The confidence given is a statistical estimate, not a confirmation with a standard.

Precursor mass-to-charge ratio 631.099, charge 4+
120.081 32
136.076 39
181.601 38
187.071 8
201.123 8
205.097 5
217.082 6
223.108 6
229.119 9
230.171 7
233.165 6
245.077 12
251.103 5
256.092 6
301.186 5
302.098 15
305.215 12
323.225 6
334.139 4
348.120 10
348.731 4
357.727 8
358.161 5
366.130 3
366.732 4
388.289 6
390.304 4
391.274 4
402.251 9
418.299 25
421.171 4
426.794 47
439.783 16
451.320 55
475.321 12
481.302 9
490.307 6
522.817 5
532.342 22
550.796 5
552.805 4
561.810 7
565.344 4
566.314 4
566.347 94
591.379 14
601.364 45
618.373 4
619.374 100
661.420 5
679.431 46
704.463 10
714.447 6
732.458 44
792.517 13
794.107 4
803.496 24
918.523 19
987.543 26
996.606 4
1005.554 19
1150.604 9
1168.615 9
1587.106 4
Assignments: 451.320: y1+ +K(tmtpro) | 566.347: y2+ +D | 679.431: y3+ +L | 792.517: y4+ +L | 996.606: y6+ +GF | 418.299: b1+ +(tmtpro)-L | 475.321: b2+ +G | 532.342: b3+ +G | 619.374: b4+ +S | 732.458: b5+ +L | 803.496: b6+ +A | 918.523: b7+ +D | 1005.554: b8+ +S | 1168.615: b9+ +Y | 661.420: y3-H2O+ | 601.364: b4-H2O+ | 714.447: b5-H2O+ | 987.543: b8-H2O+ | 1150.604: b9-H2O+ | 390.304: a1+ | 591.379: a4+ | 704.463: a5+ | 187.071: int(AD) | 201.123: int(SL) | 205.097: int(GF) | 217.082: int(DE-CO) | 223.108: int(SY-CO) | 229.119: int(LD) | 245.077: int(DE) | 251.103: int(SY) | 302.098: int(DEG) | 334.139: int(EGF) | 348.120: int(DSY-H2O) | 358.161: int(LDE) | 366.130: int(DSY) | 120.081: immonium F | 136.076: immonium Y | 305.215: whole tag
Shortlist:
- (tmtpro)-LGGSLADSYLDEGFLLDK(tmtpro), 0.99
Elemental formula: C102[13C]14H183N21[15N]4O36
Monoisotopic mass: 2520.3609 Da
Bonds covered: 14 of 17

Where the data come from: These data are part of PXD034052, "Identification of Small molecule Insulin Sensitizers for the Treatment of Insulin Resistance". Sample from Mus musculus. Sample conditions: multiplex: pooled TMTpro-16plex channels of mixed experimental conditions. Protease used: trypsin. The spectra come from Orbitrap Eclipse, and fragmentation was by HCD.